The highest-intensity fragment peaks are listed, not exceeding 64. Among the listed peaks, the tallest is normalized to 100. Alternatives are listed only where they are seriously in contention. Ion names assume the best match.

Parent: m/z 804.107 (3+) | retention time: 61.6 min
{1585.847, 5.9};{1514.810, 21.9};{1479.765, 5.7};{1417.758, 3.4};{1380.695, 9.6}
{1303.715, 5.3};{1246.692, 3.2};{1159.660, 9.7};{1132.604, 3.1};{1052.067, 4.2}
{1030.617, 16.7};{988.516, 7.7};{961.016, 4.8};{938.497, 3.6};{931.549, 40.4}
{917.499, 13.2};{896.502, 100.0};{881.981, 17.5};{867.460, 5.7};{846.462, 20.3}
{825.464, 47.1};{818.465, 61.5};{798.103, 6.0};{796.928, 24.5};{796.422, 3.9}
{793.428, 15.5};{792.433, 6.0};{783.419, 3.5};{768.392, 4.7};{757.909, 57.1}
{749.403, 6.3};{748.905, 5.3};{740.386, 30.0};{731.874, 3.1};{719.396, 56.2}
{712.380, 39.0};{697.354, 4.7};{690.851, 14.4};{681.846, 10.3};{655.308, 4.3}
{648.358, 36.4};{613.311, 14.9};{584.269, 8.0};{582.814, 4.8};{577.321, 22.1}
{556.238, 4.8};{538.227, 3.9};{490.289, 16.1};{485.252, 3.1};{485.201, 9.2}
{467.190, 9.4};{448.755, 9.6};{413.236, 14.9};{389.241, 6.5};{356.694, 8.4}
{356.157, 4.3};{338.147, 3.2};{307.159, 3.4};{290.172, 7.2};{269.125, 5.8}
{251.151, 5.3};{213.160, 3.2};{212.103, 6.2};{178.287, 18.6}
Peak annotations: 212.103 = PN internal; 213.160 = VI internal; 251.151 = b2; 269.125 = PNG internal; 290.172 = y2; 307.159 = b5++; 356.157 = PNGS internal; 356.694 = b6++; 389.241 = y3; 413.236 = b7++; 448.755 = b8++; 485.201 = PNGSE internal; 485.252 = b4; 490.289 = y4; 577.321 = y5; 582.814 = b11++; 584.269 = PNGSEV internal; 613.311 = b5; 648.358 = y6; 681.846 = b13-H2O++; 690.851 = b13++; 712.380 = b6; 719.396 = y7; 731.874 = b14-NH3++; 740.386 = b14++; 748.905 = y15-H2O++; 749.403 = y15-H2O++ 13C; 757.909 = y15++; 793.428 = y16++; 796.928 = b15++; 798.103 = prec-H2O+++; 818.465 = y8; 825.464 = b7; 846.462 = b16++; 881.981 = b17++; 896.502 = b8; 917.499 = b18++; 931.549 = y9; 961.016 = b19++; 1030.617 = y10; 1052.067 = b21-H2O++; 1132.604 = b22++; 1159.660 = y11; 1246.692 = y12; 1303.715 = y13; 1380.695 = b13; 1417.758 = y14; 1479.765 = b14; 1514.810 = y15; 1585.847 = y16
Leading candidate: HIYAQVIAPNGSEVLVAASTVE(me)K (fairly confident, 90%)
PTMs: methylation on E22 | Monoisotopic mass: 2409.2904 Da | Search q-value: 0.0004 | Source protein: Large ribosomal subunit protein uL18 (rplR, P0C020) | Taxon: Escherichia coli | Observed mass: 2409.299 Da | Residues whose order the peaks leave open: H1-I2, Y3-A4

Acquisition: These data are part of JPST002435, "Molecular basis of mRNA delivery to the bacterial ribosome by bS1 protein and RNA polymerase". Material from Escherichia coli was analysed. The sample: fraction: peptide SEC fraction 7. Protein digestion was performed with trypsin. The instrument was Orbitrap Fusion Lumos, and the fragmentation method was HCD.